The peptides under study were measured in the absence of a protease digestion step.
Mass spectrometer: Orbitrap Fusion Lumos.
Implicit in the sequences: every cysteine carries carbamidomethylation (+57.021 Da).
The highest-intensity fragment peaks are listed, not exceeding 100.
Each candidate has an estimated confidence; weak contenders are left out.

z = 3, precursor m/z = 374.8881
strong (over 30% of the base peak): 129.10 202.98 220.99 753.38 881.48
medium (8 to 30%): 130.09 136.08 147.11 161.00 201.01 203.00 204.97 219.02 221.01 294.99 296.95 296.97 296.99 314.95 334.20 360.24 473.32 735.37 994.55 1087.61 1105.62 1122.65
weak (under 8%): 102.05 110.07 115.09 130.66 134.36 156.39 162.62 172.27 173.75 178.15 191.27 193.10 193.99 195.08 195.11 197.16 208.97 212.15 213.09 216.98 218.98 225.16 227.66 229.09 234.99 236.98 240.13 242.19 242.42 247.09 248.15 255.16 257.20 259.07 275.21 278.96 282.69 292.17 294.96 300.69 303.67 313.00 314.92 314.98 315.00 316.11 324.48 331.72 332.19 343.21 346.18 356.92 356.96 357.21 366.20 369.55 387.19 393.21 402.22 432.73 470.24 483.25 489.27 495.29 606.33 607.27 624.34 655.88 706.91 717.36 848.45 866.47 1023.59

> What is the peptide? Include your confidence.
KIKEEGYKK
Certainty: confident, 99%

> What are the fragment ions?
102.05 [immonium E] | 129.10 [y1-H2O] | 130.09 [y1-NH3] | 136.08 [immonium Y] | 147.11 [y1] | 225.16 [b2-NH3] | 242.19 [b2] | 248.15 [y4^2] | 257.20 [y2-H2O] | 275.21 [y2] | 303.67 [y5-H2O^2] | 316.11 [int. EEG] | 332.19 [y8^3] | 387.19 [int. KEE] | 432.73 [y7-NH3^2] | 489.27 [y8-NH3^2] | 495.29 [y4] | 606.33 [y5-H2O] | 624.34 [y5] | 735.37 [y6-H2O] | 753.38 [y6] | 848.45 [b7] | 881.48 [y7] | 994.55 [y8] | 1122.65 [prec]